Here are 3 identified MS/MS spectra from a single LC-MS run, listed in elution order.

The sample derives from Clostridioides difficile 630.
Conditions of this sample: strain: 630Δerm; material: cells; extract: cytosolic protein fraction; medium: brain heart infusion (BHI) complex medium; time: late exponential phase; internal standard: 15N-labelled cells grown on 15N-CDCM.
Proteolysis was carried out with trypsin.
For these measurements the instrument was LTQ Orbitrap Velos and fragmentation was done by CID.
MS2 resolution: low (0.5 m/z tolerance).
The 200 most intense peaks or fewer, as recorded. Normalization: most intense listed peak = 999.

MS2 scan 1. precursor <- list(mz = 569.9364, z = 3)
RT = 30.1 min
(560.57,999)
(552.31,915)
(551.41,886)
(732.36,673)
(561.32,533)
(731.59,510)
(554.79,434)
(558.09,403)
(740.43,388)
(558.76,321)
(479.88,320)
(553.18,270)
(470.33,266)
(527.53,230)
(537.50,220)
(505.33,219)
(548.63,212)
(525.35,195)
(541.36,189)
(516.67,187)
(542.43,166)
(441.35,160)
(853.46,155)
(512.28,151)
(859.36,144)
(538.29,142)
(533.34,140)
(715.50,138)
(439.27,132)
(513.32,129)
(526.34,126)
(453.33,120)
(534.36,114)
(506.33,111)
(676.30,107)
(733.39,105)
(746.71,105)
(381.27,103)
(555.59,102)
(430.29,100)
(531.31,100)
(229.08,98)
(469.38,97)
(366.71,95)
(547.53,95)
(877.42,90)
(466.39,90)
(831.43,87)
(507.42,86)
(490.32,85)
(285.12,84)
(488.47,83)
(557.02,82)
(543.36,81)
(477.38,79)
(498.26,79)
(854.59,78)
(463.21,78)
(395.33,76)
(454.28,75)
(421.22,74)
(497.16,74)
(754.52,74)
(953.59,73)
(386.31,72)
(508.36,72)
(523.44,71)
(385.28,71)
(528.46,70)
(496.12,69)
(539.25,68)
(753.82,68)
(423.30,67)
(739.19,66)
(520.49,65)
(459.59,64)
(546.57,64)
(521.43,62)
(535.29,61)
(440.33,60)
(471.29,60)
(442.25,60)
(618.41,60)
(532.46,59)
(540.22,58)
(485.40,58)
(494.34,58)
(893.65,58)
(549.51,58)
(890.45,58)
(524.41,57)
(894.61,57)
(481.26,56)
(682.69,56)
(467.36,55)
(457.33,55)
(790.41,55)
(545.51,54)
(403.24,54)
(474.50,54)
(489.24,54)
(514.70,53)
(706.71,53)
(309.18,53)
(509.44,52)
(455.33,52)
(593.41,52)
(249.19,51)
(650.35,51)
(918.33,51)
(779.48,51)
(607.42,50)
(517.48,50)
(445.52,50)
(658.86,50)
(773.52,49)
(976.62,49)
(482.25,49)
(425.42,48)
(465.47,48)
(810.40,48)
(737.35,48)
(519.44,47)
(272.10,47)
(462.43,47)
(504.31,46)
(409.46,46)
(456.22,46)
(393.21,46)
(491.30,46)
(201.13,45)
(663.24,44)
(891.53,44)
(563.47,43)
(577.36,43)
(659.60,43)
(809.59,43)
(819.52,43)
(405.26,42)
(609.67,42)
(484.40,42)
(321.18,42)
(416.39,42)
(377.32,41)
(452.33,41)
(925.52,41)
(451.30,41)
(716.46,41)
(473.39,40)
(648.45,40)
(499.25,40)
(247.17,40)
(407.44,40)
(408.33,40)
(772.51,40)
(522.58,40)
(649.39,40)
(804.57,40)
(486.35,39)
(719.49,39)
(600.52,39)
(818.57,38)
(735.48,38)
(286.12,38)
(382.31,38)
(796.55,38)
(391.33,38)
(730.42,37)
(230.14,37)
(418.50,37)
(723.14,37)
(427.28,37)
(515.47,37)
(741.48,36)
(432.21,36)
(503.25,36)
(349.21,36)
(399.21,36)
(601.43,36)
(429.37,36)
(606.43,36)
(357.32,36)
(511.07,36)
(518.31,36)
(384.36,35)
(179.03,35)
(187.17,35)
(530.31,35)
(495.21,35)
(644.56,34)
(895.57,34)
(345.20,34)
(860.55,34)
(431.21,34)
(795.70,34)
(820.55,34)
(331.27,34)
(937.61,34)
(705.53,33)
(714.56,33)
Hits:
  VEYANVNSVNQNDNK [confident, 99%]
Modifications: none; Calculated mass: 1706.7860 Da; Matched intensity: 13%; Bonds covered: 7 of 14; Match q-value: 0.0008; Taxon: Clostridioides difficile
Ions assigned: y4 490.32, y6 732.36, y6^2 366.71, y7 831.43, y9^2 516.67, y13^2 740.43, b2 229.08, b4 463.21, b6 676.30, b7 790.41, b8 877.42, b8^2 439.27, b8-H2O^2 430.29, b9-H2O^2 479.88, y6 M+1 733.39

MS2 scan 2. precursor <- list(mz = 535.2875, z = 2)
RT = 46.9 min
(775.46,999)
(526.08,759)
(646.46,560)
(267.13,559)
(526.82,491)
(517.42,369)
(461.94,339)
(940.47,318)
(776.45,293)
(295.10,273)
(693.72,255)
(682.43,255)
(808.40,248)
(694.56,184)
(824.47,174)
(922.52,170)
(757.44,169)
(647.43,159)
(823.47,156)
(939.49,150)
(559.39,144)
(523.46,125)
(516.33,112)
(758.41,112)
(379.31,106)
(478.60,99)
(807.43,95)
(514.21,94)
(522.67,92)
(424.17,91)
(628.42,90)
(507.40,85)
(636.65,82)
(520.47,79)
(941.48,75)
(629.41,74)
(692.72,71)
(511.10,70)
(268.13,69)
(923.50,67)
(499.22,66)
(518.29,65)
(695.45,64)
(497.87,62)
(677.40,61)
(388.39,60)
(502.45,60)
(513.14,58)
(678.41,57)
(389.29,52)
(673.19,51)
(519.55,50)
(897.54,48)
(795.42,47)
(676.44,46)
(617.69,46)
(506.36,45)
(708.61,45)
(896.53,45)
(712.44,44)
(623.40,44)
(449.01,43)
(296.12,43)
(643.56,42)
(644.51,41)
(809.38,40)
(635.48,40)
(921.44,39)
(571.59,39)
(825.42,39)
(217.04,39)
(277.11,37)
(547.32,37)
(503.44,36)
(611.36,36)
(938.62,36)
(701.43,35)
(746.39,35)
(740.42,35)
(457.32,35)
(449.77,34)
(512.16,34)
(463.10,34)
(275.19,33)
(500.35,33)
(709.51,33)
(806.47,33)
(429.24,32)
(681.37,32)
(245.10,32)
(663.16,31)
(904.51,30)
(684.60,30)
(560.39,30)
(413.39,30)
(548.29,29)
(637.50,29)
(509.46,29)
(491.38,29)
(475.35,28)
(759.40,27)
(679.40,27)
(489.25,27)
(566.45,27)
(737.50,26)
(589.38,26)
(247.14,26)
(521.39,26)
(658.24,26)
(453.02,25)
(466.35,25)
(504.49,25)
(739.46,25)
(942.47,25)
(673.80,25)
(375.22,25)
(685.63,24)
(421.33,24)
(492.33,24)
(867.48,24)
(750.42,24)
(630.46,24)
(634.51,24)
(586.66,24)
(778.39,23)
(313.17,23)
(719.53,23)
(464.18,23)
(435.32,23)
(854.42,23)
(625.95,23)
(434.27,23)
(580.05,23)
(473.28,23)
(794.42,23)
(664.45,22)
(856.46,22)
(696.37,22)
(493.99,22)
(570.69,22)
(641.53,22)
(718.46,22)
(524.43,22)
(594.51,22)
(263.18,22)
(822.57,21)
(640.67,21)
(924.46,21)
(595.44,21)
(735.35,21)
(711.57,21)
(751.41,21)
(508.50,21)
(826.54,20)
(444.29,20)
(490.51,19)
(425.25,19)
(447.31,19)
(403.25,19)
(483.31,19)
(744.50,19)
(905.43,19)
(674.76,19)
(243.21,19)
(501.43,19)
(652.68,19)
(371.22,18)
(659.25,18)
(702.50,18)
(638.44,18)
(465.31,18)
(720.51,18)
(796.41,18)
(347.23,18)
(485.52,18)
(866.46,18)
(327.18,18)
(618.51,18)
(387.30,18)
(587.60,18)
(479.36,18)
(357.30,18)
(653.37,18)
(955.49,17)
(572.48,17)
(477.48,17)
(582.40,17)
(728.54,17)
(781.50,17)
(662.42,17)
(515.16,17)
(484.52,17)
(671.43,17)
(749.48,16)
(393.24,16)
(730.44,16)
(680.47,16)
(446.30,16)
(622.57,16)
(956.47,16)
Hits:
  FFESGLNKK [confident, 99%]
Modifications: none; Calculated mass: 1068.5604 Da; Matched intensity: 37%; Bonds covered: 6 of 8; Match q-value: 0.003; Taxon: Clostridioides difficile
Ions assigned: y2 275.19, y5 559.39, y6 646.46, y7 775.46, y8 922.52, y8^2 461.94, b2 295.10, b3 424.17, b6 681.37, b7 795.42, y6-H2O 628.42, y7-H2O 757.44, y8-H2O 904.51, b2-H2O 277.11, b7-NH3 778.39, a2 267.13, precursor-H2O^2 526.08, b3 M+1 425.25, y5 M+1 560.39, y6 M+1 647.43, y7 M+1 776.45, b7 M+1 796.41, y8-H2O M+1 905.43

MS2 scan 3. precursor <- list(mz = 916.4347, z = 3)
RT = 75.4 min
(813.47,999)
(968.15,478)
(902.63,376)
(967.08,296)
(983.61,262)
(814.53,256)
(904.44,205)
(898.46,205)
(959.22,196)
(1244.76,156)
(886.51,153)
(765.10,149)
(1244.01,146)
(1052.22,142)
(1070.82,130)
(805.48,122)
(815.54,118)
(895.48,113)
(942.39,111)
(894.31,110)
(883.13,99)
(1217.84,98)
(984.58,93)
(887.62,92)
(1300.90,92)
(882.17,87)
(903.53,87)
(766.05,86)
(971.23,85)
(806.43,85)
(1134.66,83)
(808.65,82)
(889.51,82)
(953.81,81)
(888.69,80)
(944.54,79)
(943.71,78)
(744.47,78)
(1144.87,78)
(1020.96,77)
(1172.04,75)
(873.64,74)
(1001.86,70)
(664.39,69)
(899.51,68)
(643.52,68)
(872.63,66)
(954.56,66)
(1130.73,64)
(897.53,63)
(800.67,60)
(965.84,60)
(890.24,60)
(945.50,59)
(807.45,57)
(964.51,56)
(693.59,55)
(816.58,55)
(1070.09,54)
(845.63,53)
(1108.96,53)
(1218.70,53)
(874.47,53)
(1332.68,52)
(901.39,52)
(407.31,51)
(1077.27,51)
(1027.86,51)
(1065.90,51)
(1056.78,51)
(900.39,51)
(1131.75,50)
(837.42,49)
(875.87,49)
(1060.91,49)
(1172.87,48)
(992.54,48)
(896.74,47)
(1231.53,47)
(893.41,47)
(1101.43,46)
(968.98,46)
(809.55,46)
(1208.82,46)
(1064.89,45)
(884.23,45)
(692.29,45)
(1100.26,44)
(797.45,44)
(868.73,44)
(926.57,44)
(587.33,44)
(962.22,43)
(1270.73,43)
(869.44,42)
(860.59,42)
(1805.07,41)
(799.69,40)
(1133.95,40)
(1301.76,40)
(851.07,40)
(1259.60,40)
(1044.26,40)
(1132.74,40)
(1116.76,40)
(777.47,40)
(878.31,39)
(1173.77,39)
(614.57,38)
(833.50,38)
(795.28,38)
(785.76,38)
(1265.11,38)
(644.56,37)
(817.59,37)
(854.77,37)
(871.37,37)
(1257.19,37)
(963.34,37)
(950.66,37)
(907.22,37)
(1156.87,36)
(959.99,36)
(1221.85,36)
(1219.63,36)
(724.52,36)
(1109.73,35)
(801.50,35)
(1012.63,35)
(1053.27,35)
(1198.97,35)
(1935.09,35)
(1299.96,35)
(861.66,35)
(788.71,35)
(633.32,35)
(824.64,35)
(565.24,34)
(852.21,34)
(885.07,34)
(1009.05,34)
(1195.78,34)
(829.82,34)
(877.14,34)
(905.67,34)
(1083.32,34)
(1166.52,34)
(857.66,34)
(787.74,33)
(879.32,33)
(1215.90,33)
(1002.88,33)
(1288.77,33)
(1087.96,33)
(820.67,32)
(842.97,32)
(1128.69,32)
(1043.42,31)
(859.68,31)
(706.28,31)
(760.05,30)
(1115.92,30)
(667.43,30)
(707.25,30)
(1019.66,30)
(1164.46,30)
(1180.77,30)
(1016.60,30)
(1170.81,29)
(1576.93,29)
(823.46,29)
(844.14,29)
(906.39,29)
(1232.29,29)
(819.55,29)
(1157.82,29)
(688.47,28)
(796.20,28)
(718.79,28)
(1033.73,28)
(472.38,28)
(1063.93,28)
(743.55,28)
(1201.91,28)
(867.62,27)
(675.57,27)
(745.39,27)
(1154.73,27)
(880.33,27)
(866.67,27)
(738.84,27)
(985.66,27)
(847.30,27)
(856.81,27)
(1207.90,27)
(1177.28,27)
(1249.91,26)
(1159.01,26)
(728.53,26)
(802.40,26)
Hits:
  MEGYNVLHPMGWDSFGLPAENAAIK [confident, 99%]
Modifications: none; Calculated mass: 2746.2883 Da; Matched intensity: 29%; Bonds covered: 10 of 24; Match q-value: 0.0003; Taxon: Clostridioides difficile
Ions assigned: y8 813.47, y10 983.61, y11 1130.73, y12 1217.84, y13 1332.68, y17^2 902.63, y18^2 971.23, y23^2 1244.01, b8 944.54, b15^2 883.13, b17^2 968.15, b19^2 1052.22, b23^2 1244.76, b17-H2O^2 959.22, y8 M+1 814.53, b8 M+1 945.50, y10 M+1 984.58, y11 M+1 1131.75, y12 M+1 1218.70